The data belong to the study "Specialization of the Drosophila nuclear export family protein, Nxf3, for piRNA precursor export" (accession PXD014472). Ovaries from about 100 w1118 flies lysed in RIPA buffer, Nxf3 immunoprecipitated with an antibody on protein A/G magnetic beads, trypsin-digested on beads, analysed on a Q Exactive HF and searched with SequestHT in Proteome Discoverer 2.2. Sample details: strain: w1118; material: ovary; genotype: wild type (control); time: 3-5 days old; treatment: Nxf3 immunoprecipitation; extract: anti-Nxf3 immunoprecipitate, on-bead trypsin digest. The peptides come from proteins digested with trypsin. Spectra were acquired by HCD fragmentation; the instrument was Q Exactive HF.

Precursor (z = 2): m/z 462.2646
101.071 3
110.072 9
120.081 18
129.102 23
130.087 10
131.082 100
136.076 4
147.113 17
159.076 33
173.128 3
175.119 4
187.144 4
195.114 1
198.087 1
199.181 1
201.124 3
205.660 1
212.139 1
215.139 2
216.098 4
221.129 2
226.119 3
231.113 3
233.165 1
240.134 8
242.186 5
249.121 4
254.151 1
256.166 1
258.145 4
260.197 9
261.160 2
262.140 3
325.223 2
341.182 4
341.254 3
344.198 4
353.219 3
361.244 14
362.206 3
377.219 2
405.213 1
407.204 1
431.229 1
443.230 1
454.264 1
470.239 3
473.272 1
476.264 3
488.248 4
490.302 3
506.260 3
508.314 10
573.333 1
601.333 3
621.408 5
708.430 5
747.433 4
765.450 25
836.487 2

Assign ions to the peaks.
Imm-F 120.081
y1-H2O 129.102
y1-NH3 130.087
a2 131.082
y1 147.113
b2 159.076
SL-CO internal 173.128
TL-CO internal 187.144
b3-H2O 198.087
SL internal 201.124
TL internal 215.139
b3 216.098
FT-CO internal 221.129
FT-H2O internal 231.113
LF-CO internal 233.165
GSL-H2O internal 240.134
y2-H2O 242.186
FT internal 249.121
GSL internal 258.145
y2 260.197
LF internal 261.160
LFT-H2O internal 344.198
y3 361.244
LFT internal 362.206
GSLF internal 405.213
y4-H2O 490.302
y4 508.314
y6 708.430
y7-H2O 747.433
y7 765.450
y8 836.487

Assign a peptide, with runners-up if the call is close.
1. SAGSLFTLK | secure

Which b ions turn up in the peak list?
b2 and b3.

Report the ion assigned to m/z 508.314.
You are looking at y4 at m/z 508.314, which corresponds to the last 4 residues (FTLK), charge 1+.

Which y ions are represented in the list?
y1, y2, y3, y4, y6, y7 and y8.

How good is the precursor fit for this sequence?
Calculation gives m/z 462.2635, hence an error of +2.4 ppm.